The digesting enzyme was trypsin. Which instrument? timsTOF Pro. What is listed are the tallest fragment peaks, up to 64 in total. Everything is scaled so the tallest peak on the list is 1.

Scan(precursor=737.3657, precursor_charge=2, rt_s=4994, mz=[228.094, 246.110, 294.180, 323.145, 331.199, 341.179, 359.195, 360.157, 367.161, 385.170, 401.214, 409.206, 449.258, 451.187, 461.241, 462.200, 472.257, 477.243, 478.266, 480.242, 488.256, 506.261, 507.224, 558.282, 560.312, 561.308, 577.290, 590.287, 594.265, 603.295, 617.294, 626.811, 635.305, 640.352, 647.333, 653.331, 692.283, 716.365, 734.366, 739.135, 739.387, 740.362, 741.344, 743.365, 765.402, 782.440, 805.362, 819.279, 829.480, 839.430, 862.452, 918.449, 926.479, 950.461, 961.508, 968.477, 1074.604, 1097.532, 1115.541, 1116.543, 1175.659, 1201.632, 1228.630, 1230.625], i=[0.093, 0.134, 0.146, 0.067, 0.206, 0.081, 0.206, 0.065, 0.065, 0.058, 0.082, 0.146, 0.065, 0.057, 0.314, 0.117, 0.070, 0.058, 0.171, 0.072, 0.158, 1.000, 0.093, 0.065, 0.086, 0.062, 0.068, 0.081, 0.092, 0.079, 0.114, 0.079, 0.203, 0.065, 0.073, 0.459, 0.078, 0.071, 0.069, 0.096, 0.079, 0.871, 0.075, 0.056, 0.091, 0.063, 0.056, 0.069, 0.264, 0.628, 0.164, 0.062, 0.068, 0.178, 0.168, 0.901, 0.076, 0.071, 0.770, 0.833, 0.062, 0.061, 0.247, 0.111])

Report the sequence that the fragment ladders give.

The uncharged mass of the precursor at m/z 737.3657 (2+) is 1472.717 Da.

y series, C-terminal end first, starting from the mass of water plus a proton (19.018):
y2 294.180: +275.162 = possibly F + K (order not shown)
y3 409.206: +115.026 = D
y5 653.331: +244.125 = possibly F + P, or L/I + M (order not shown)
y6 740.362: +87.031 = S
y7 839.430: +99.068 = V
y9 1115.541: +276.111 = possibly E + F (order not shown)
y10 1228.630: +113.089 = L/I
From the end of the y ladder to the whole peptide (MH+): 245.09 = possibly M + N (order not shown)

Stepping through the b ions from the N-terminus, beginning from a proton (1.007):
b ion 246.110: +245.103 = possibly M + N (order not shown)
b ion 359.195: +113.085 = L/I
b ion 506.261: +147.066 = F
b ion 635.305: +129.044 = E
b ion 734.366: +99.061 = V
b ion 968.477: +234.111 = possibly A + Y, or F + S, or H + P (order not shown)

Between the cleavages of b 968.477 and y 653.331, by the precursor mass: 147.08 = F
Between the cleavages of b 968.477 and y 409.206, by the precursor mass: 97.05 = P

Result: [245.103]LFEVSFPD[275.162], incomplete where a mass is shown. Leu and Ile weigh the same, so both are written L.

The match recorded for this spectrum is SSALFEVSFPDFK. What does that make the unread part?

The gap of 245.103 is SSA, calculated 245.101.
The gap of 275.162 is FK, calculated 275.163.
Whole peptide: calculated 1472.719 Da, measured 1472.717.

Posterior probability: 99%
Marked peaks:
- 228.09: b_3-H2O
- 246.11: b_3
- 294.18: y_2
- 331.20: a_4
- 341.18: b_4-H2O
- 359.20: b_4
- 360.16: int. FPD
- 409.21: y_3
- 461.24: int. ALFE
- 478.27: a_5
- 488.26: b_5-H2O
- 506.26: b_5
- 507.22: int. FPDF
- 558.28: y_9^2+
- 617.29: b_6-H2O
- 635.31: b_6
- 653.33: y_5
- 716.37: b_7-H2O
- 734.37: b_7
- 740.36: y_6
- 839.43: y_7
- 950.46: b_9-H2O
- 968.48: b_9
- 1097.53: y_9-H2O
- 1115.54: y_9
- 1116.54: y_9 iso1
- 1228.63: y_10